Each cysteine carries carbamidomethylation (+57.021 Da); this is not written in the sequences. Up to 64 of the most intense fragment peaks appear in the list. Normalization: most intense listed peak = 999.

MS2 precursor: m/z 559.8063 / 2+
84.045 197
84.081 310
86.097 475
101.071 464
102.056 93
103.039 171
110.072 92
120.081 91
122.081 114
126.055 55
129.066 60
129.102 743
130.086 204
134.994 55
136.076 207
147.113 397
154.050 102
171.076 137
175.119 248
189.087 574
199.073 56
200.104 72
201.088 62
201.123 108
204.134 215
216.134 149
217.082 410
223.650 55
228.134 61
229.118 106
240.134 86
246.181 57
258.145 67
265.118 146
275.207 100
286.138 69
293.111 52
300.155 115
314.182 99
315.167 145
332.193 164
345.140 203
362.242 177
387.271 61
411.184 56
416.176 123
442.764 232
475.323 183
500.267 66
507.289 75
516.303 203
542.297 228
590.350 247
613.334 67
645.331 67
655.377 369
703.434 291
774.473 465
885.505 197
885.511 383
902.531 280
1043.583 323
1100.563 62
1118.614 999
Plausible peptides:
- SEQALDISKK (99%)
Chemical formula: C47H83N13O18
Theoretical neutral mass: 1117.5979 Da
Precursor mass error: +0.1 ppm
Cleavages seen: 8 of 9
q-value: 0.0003
Source protein: Signal recognition particle subunit SRP72 (SRP72, P38688)
Residues: 614-623
Protein's organism: Saccharomyces cerevisiae
Neutral mass: 1117.598 Da
Residues the ladder does not order: S1-E2
Peak labels: 129.102 = y(1)-18, 189.087 = a(2), 86.097 = immonium L/I, 774.473 = y(7), 101.071 = immonium Q, 217.082 = b(2), 147.113 = y(1), 84.081 = immonium K-17, 703.434 = y(6), 902.531 = y(8), 590.350 = y(5), 442.764 = y(8)-18(2+), 130.086 = y(1)-17, 345.140 = b(3), 885.505 = y(8)-17, 84.045 = immonium E-18, 475.323 = y(4), 362.242 = y(3), 416.176 = b(4), 300.155 = internal ALD, 275.207 = y(2), 102.056 = immonium E, 507.289 = y(9)-18(2+), 199.073 = b(2)-18

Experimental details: Species listed for the study: Chlamydomonas reinhardtii and Saccharomyces cerevisiae. Recorded for this sample: material: cell lysate; medium: full medium with 2% glucose; extract: GFP-Trap co-immunoprecipitation, on-bead tryptic digest. Protein cleavage by trypsin. Data were collected on Q Exactive HF. Fragment peaks have been charge-reduced to 1+ wherever their charge could be determined.